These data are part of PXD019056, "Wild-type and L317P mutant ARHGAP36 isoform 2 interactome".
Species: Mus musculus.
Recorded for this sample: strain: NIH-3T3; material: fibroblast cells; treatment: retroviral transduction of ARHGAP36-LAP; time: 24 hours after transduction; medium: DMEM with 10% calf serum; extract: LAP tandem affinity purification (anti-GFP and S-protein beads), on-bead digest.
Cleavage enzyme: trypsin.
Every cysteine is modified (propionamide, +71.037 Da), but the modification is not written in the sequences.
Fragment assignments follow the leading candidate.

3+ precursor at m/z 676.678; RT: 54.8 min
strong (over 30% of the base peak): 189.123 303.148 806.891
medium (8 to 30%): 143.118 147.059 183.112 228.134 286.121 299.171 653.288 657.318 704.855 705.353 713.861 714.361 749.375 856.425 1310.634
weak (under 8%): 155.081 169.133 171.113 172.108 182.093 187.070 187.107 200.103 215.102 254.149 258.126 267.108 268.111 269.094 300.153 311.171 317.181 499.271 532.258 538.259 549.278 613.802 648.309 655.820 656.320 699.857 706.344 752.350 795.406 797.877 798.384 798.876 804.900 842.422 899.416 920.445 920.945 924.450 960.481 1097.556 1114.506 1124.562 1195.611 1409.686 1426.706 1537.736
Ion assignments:
* 147.059 = a1
* 171.113 = y2-H2O
* 172.108 = int(QA-CO)
* 187.070 = int(AD)
* 187.107 = int(DV-CO)
* 189.123 = y2
* 200.103 = int(QA)
* 215.102 = int(DV)
* 228.134 = int(VQ)
* 267.108 = int(HE)
* 286.121 = b2-NH3
* 299.171 = y3-H2O
* 300.153 = y3-NH3
* 303.148 = b2
* 311.171 = int(PVN)
* 317.181 = y3
* 499.271 = b4
* 549.278 = b9++
* 613.802 = b10++
* 648.309 = b11-H2O++
* 657.318 = b11++
* 699.857 = y13-NH3++
* 704.855 = b12-H2O++
* 705.353 = b12-NH3++
* 713.861 = b12++
* 714.361 = b6
* 749.375 = b13++
* 797.877 = b14-H2O++
* 798.384 = b14-NH3++
* 806.891 = b14++
* 856.425 = b15++
* 920.445 = b16++
* 920.945 = b16++ isotope
* 960.481 = b8
* 1097.556 = b9
* 1409.686 = b12-NH3
* 1426.706 = b12
Putative IDs: {"CKPVNTFVHESLADVQAV": "99%"}
Modified residues: only the fixed ones | Molecular formula: C89H142N24O28S | Share of listed intensity explained: 73% | Backbone bonds with an ion: 12 of 17 | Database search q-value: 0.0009 | Precursor neutral mass: 2027.012 Da | Specificity: one end was not made by the enzyme | Order not shown by the fragments: C1-K2, P3-V4, N5-T6, F7-V8, A17-V18